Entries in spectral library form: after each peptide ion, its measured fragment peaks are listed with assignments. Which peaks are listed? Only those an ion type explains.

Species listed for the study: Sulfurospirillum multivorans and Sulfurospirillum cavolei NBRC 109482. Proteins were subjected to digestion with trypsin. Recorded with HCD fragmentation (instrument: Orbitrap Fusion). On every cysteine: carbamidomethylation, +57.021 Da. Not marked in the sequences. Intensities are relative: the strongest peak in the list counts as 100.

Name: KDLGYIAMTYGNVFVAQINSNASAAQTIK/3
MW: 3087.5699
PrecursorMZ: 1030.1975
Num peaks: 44
120.081 38 Imm-F
129.102 42 y1-H2O
130.086 11 y1-NH3
136.076 36 Imm-Y
143.118 12 int. LG-CO
147.113 26 y1
171.113 18 int. LG
172.072 26 int. GN
200.103 21 int. AQ
226.119 12 b2-H2O
227.103 12 b2-NH3
244.129 16 b2
247.144 15 int. VF
271.140 31 int. GNV
315.166 13 int. INS
361.245 23 y3
414.235 11 b4
489.304 15 y4
560.341 22 y5
577.298 15 b5
631.378 18 y6
664.321 14 b12++
690.384 21 b6
713.856 42 b13++
718.410 37 y7
761.420 20 b7
787.390 10 b14++
789.447 23 y8
892.461 24 b8
903.491 26 y9
990.522 45 y10
993.509 18 b9
1087.540 22 y11-NH3
1104.565 100 y11
1138.558 13 b10-H2O
1156.574 13 b10
1177.087 30 b22-H2O++
1213.589 12 b11
1217.650 41 y12
1327.637 22 b12
1345.707 17 y13
1416.746 34 y14
1426.705 20 b13
1573.770 12 b14
Reliability: 0.99

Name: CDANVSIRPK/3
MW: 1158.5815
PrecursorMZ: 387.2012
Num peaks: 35
129.102 10 y1-H2O
130.086 3 y1-NH3
133.043 26 a1
147.113 5 y1
159.076 11 int. DA-CO
186.087 15 int. AN
187.071 7 int. DA
226.155 5 y2-H2O
244.166 19 y2
248.070 5 a2
258.054 3 b2-H2O
270.192 8 int. IR
276.065 30 b2
300.695 6 y5++
301.114 7 int. DAN
329.092 3 b3-H2O
347.102 30 b3
357.225 18 int. SIR
383.240 6 y3-NH3
398.737 3 y7-NH3++
400.267 22 y3
433.150 5 a4
443.135 7 b4-H2O
444.119 4 b4-NH3
461.145 22 b4
496.325 4 y4-NH3
513.351 46 y4
543.187 4 b5-NH3
560.214 5 b5
582.373 7 y5-H2O
583.356 8 y5-NH3
600.384 100 y5
699.452 16 y6
796.468 4 y7-NH3
813.495 5 y7
Reliability: 0.99